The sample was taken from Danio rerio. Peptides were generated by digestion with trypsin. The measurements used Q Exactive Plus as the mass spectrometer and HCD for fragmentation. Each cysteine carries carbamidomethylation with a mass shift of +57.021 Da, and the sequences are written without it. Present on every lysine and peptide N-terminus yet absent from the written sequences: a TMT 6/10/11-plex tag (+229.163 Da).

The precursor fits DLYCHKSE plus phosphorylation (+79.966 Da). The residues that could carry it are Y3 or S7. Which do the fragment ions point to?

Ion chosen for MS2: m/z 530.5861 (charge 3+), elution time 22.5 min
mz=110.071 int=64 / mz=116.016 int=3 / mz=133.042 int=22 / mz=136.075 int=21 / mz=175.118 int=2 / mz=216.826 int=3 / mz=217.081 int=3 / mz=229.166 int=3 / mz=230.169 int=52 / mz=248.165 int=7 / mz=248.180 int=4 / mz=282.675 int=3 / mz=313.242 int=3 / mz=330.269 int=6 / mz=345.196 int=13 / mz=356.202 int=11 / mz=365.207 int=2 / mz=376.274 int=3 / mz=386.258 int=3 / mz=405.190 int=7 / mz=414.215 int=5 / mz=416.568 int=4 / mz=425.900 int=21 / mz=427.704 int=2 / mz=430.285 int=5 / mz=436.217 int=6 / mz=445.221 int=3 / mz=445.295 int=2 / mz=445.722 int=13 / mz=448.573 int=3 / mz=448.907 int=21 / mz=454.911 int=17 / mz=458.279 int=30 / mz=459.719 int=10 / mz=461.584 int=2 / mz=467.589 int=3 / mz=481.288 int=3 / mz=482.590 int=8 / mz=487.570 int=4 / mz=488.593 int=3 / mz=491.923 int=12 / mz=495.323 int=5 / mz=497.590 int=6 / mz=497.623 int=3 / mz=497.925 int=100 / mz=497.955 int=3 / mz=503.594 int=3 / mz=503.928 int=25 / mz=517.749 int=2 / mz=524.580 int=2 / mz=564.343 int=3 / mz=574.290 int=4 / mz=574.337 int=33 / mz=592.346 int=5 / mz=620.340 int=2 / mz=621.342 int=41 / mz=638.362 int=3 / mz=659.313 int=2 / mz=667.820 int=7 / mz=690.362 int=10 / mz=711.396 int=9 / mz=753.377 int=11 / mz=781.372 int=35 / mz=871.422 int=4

b(5)(2+) at 459.719, b(3) at 621.342 and b(4) at 781.372 will fit S7 but will not fit Y3. The site turns out to be S7: DLYCHKS(+79.97)E.

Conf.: high
What each peak is: 497.925 -> parent-H3PO4(3+); 110.071 -> immonium H; 230.169 -> cleaved tag; 621.342 -> b(3); 781.372 -> b(4); 574.337 -> y(3)-H3PO4; 458.279 -> b(2); 133.042 -> immonium C(cam); 136.075 -> immonium Y; 345.196 -> b(1); 753.377 -> a(4); 356.202 -> y(4)-H3PO4(2+); 459.719 -> b(5)(2+); 711.396 -> y(4)-H3PO4; 405.190 -> y(4)(2+); 436.217 -> y(5)-H3PO4(2+); 430.285 -> a(2); 495.323 -> internal HK; 574.290 -> y(7)-H3PO4(2+); 871.422 -> y(5)-H3PO4; 217.081 -> y(2)-H3PO4; 517.749 -> y(6)-H3PO4(2+); 524.580 -> parent-H2O(3+)